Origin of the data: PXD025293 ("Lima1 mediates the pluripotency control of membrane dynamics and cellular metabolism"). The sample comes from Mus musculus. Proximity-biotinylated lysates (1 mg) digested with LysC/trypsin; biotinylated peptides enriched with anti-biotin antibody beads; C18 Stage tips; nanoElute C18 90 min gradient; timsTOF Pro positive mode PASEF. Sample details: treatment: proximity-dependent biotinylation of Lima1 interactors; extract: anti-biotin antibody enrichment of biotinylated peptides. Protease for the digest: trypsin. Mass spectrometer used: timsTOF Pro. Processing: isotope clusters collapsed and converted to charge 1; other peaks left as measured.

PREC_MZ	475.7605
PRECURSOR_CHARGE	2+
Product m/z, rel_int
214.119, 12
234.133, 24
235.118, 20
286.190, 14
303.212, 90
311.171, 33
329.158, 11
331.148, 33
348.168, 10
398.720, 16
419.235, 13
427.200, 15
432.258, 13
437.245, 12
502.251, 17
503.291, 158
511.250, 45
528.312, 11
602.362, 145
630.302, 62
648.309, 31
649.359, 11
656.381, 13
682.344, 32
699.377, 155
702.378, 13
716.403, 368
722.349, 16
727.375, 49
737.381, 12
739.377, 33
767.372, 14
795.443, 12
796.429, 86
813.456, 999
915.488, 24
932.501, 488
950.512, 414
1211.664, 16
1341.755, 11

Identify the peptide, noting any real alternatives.
HPNVAEKR (prob. 0.99)

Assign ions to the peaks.
813.456 -> y7, 950.512 -> precursor, 716.403 -> y6, 503.291 -> y4, 699.377 -> y6-NH3, 602.362 -> y5, 303.212 -> y2, 796.429 -> y7-NH3, 630.302 -> b6-H2O, 511.250 -> internal PNVAE, 331.148 -> b3-H2O, 311.171 -> internal PNV, 648.309 -> b6, 235.118 -> b2, 398.720 -> y7-NH3²⁺, 286.190 -> y2-NH3, 432.258 -> y3, 214.119 -> internal NV, 795.443 -> y7-H2O